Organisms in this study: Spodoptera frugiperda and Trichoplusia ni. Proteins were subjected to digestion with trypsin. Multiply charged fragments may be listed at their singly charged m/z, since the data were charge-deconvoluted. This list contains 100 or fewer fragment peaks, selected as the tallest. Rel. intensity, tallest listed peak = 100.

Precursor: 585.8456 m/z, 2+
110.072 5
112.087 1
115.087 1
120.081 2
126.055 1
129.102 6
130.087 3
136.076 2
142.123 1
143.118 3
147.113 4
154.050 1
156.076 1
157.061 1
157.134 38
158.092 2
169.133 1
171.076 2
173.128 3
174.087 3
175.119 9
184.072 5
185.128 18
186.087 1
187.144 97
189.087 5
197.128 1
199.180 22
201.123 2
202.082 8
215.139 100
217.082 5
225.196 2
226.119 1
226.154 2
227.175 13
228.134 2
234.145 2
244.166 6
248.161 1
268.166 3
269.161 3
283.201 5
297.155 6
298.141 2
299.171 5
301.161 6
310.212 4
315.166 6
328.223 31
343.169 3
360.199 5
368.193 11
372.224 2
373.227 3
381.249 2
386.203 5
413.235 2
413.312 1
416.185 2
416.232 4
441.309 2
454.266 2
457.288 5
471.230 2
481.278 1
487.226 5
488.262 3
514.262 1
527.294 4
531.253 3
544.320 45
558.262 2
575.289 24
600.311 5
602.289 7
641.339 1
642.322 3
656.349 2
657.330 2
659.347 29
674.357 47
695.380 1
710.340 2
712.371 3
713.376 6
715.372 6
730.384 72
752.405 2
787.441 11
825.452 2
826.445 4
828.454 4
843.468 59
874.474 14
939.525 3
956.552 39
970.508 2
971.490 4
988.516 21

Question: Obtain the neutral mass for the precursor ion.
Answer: 1169.677 Da; that is (m/z − 1.00728) times 2.

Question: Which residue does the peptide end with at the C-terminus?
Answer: Lysine (K).

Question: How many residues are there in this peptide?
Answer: Peptide length = 11 residues.

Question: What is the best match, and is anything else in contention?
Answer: TLLLADSGRPK 99%

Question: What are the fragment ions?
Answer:
112.09	immonium R-NH3
129.10	y1-H2O
130.09	y1-NH3
147.11	y1
157.13	int LA-CO
185.13	int LA
187.14	a2
197.13	b2-H2O
199.18	int LL-CO
215.14	b2
226.15	y2-H2O
227.18	int LL
244.17	y2
301.16	int SGR
310.21	b3-H2O
328.22	b3
413.24	y8-H2O²⁺
413.31	a4
441.31	b4
457.29	y4
527.29	y5-NH3
544.32	y5
641.34	y6-H2O
642.32	y6-NH3
659.35	y6
712.37	y7-H2O
730.38	y7
825.45	y8-H2O
826.45	y8-NH3
843.47	y8
939.53	y9-NH3
956.55	y9

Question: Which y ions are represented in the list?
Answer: y1, y2, y4, y5, y6, y7, y8 and y9.

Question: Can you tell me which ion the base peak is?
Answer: m/z 215.139 corresponds to b2, i.e. the first 2 residues (TL), charge 1+.

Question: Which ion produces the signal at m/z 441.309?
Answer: The m/z 441.309 peak is b4, meaning the first 4 residues (TLLL), charge 1+.

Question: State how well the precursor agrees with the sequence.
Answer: m/z calculated: 585.8457. Resulting error: -0.1 ppm.